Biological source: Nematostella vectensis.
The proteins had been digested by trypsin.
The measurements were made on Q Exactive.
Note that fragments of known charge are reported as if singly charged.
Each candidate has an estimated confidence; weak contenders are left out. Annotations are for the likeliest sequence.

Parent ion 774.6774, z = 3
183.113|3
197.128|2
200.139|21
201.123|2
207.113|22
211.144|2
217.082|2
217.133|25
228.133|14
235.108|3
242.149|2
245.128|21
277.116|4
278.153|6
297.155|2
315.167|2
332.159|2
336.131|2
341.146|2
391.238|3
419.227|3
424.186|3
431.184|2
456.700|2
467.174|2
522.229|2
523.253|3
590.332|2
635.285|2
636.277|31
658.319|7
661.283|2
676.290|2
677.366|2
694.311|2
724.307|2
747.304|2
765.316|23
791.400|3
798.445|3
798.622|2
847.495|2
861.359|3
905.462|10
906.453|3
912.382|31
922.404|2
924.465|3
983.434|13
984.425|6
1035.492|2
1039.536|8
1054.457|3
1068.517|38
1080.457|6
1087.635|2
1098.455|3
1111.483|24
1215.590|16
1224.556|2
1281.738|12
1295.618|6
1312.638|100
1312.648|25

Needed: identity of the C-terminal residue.
It is lysine (K).

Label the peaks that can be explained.
419.23,y4
636.28,y6
765.32,y7
912.38,y8
456.70,y8++
983.43,y9
1054.46,y10
1111.48,y11
1224.56,y12
228.13,b2
315.17,b3
694.31,b6
1098.46,b10
201.12,y2-NH3
747.30,y7-H2O
297.16,b3-H2O
676.29,b6-H2O
1080.46,b10-H2O
200.14,a2
242.15,internal LGA
467.17,internal SYDT

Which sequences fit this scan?
NLSYDTTTDSLGAAFEGC(+57.02)SNAK
Estimated probability: 99%